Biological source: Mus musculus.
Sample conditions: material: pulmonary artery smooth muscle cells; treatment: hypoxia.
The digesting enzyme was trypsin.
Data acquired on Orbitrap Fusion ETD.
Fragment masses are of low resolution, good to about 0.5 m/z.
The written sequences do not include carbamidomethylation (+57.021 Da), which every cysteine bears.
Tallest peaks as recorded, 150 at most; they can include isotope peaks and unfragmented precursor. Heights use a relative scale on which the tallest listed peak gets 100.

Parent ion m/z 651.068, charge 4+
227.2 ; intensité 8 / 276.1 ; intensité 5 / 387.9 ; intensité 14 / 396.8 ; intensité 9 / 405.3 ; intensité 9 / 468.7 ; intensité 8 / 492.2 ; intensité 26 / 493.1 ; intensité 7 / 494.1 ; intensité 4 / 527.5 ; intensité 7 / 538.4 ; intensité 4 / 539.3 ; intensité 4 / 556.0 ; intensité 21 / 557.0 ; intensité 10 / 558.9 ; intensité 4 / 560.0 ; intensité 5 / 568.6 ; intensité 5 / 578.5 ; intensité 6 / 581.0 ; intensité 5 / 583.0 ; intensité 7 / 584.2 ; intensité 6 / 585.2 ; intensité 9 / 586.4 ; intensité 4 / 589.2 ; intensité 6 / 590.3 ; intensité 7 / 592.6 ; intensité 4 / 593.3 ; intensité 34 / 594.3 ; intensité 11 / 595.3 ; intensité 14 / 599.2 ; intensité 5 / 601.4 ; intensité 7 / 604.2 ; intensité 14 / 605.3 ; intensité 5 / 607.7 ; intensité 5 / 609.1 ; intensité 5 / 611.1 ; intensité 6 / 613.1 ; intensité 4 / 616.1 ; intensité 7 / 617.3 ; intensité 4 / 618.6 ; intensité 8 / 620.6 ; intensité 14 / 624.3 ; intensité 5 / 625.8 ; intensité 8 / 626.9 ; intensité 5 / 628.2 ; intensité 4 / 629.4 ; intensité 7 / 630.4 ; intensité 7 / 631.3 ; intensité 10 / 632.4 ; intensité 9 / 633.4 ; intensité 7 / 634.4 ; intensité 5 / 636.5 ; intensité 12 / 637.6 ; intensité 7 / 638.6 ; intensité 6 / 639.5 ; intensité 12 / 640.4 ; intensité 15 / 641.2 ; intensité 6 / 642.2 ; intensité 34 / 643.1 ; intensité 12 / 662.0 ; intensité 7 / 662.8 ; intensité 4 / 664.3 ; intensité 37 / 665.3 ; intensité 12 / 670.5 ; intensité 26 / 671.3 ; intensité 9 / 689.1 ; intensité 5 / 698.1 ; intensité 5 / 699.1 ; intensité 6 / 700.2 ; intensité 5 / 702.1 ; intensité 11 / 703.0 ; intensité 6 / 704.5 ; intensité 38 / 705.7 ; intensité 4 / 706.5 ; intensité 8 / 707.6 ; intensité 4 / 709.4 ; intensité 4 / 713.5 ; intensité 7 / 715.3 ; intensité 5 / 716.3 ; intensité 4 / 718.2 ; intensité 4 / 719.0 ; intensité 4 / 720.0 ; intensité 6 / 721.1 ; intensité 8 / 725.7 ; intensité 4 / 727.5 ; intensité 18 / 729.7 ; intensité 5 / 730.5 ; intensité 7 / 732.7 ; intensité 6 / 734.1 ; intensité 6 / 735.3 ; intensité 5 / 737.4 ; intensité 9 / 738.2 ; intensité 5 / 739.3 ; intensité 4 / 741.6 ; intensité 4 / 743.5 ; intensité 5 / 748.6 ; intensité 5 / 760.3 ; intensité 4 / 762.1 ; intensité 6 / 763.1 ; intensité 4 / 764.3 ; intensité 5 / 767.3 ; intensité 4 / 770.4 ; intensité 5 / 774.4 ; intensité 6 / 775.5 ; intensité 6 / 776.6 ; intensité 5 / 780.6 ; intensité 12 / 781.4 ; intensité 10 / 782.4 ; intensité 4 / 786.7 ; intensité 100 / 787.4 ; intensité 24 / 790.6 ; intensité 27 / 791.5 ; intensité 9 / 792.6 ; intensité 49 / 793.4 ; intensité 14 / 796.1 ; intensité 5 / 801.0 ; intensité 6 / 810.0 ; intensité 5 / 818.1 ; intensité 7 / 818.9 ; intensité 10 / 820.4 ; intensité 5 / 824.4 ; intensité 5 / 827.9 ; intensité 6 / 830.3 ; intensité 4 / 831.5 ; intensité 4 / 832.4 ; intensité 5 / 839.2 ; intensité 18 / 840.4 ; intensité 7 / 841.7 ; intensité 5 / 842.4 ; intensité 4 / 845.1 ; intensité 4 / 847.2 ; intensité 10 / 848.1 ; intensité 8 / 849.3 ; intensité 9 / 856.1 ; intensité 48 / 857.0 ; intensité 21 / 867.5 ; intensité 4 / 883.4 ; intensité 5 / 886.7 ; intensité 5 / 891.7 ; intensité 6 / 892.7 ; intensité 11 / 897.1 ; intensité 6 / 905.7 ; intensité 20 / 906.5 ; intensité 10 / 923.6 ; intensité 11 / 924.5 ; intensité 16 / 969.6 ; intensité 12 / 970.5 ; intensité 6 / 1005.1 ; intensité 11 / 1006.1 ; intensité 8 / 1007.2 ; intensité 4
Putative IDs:
1) IIFNLNDFETKEDMVQATSETR | 0.99
Modifications: none
Molecular formula: C112H177N29O40S
Monoisotopic mass: 2600.2428 Da
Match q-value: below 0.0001
Species: Mus musculus
Observed mass: 2600.243 Da
Order taken from the database: F3-L5, D7-D13, T21-R22
Assignments: 227.2 [b2], 276.1 [y2], 396.8 [y7++], 405.3 [y3], 492.2 [y4], 493.1 [y4 M+1], 593.3 [y5], 594.3 [y5 M+1], 601.4 [b5], 664.3 [y6], 665.3 [y6 M+1], 715.3 [b6], 790.6 [b13++], 792.6 [y7 or y20+++], 856.1 [b14++], 905.7 [b15++], 969.6 [b16++], 1005.1 [b17++]